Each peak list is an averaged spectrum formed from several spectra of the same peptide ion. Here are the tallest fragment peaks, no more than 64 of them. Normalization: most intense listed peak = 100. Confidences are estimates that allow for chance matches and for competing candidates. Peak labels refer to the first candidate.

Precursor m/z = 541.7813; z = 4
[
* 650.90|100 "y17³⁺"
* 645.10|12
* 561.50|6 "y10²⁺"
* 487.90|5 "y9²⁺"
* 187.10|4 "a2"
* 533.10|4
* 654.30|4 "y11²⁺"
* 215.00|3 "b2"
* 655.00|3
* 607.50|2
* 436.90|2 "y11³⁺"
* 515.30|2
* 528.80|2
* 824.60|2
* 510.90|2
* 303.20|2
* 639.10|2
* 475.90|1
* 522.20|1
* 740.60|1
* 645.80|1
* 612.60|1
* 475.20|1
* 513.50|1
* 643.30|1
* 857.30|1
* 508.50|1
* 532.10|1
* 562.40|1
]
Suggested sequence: DVDKLNGDWFSIVVASDKR
Est. probability: 99%
Chemical formula: C96H150N26O31 | Calculated monoisotopic mass: 2163.0960 Da | Backbone bonds with an ion: 4 of 18 | Order not shown by the fragments: D1-V2, D3-D8, S11-R19

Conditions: Sample from Rattus norvegicus. Note that fragmentation was by CID. The fragment scans are low resolution (about ±0.5 m/z).